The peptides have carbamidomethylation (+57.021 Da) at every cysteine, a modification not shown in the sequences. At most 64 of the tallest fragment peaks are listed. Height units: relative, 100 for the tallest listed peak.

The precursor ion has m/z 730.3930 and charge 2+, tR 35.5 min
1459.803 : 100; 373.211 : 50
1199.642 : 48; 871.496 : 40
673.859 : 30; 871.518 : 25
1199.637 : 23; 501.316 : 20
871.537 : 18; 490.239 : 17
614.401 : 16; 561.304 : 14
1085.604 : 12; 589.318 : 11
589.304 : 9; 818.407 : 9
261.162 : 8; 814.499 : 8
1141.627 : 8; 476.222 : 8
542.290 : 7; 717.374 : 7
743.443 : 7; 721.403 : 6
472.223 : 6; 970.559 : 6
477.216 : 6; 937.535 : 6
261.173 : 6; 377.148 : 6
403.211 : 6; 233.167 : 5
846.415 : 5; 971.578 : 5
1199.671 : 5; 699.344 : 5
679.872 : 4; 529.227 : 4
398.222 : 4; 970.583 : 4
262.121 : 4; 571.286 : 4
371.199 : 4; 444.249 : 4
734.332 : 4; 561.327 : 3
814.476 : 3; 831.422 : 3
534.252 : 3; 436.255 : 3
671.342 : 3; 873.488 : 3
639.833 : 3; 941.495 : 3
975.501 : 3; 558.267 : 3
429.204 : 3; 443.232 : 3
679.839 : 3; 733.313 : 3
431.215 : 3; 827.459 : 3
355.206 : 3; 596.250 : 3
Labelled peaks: 373.21 = y3, 501.32 = y4, 614.40 = y5, 743.44 = y6, 814.48 = y7, 871.50 = y8, 436.26 = y8++, 970.56 = y9, 1085.60 = y10, 1199.64 = y12, 673.86 = y13++, 261.16 = b2, 490.24 = b5, 589.30 = b6, 717.37 = b8, 846.42 = b9, 355.21 = y3-H2O, 472.22 = b5-H2O, 571.29 = b6-H2O, 699.34 = b8-H2O, 941.50 = b10-H2O, 233.17 = a2, 721.40 = precursor-H2O++, 1459.80 = precursor, 262.12 = internal FGG, 371.20 = internal GAEL, 377.15 = internal FGGD
Candidate peptides:
* LFGGDVGAELKPEK: almost certain
Elemental formula: C66H106N16O21
Monoisotopic mass: 1458.7718 Da
Cleavages seen: 10 of 13
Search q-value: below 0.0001
Neutral mass: 1458.771 Da

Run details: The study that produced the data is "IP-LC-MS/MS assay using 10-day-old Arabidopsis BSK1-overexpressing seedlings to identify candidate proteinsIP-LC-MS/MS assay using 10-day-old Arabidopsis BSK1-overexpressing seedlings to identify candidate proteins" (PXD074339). The sample comes from Arabidopsis thaliana. Experimental condition: material: seedlings; time: 10 days; extract: anti-GFP immunoprecipitation. enzyme=trypsin. The mass spectrometer used was timsTOF Pro, with CID as the fragmentation method.